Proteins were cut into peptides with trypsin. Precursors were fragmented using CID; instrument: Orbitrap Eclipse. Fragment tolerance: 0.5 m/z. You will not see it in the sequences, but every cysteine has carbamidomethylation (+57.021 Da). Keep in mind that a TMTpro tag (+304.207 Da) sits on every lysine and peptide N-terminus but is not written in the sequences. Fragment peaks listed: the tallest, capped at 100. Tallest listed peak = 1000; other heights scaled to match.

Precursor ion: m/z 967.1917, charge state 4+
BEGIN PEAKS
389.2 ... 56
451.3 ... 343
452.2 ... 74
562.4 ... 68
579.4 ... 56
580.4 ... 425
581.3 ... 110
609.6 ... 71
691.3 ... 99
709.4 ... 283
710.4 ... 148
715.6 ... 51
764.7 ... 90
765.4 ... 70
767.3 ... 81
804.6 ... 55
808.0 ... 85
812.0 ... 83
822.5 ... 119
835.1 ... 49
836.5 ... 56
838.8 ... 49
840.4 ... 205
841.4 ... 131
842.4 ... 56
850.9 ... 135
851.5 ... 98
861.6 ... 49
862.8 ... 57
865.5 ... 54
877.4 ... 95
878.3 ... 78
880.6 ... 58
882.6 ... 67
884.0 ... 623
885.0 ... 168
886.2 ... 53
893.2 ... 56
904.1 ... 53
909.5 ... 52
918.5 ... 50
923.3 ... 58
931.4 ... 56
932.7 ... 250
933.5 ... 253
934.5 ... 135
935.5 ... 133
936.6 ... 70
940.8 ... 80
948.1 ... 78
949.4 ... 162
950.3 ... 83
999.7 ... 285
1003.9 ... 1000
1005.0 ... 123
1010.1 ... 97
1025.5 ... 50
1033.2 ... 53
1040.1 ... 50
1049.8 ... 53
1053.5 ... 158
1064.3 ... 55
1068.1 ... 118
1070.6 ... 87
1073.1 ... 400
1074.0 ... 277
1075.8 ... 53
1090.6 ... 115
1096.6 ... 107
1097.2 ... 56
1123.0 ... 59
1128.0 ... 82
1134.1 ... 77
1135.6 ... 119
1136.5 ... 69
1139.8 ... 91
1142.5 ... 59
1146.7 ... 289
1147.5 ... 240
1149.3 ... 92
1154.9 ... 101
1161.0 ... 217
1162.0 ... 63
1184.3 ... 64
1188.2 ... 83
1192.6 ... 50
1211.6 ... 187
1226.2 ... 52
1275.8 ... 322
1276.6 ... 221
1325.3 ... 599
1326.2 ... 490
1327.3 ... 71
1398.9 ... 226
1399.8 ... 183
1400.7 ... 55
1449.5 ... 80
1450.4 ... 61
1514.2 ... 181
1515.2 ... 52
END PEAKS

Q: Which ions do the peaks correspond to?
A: 451.3 y1; 452.2 y1 13C; 562.4 y2-18; 580.4 y2; 581.3 y2 13C; 691.3 y3-18; 709.4 y3; 710.4 y3 13C; 840.4 y4; 841.4 y4 13C; 861.6 y11^2; 877.4 b12^2; 918.5 b6-18; 999.7 y13^2 or b14^2; 1053.5 y6-17; 1070.6 y6; 1073.1 b15^2; 1146.7 b16^2; 1275.8 b18^2; 1325.3 b19^2; 1398.9 b20^2; 1449.5 b21^2

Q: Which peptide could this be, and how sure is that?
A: CAVSDVEMQEHYDEFFEEVFTEMEEK
Confidence: 0.99
Alternative assignments: none in contention

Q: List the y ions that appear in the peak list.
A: y1, y2, y3, y4, y6 and y11.

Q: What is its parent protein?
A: Splicing factor U2AF 35 kDa subunit (U2AF1, Q01081), residues 67 to 92.

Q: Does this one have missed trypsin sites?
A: None.

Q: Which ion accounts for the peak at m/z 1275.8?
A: Ion: b18^2. m/z: 1275.8. Corresponds to the first 18 residues (CAVSDVEMQEHYDEFFEE), charge 2+.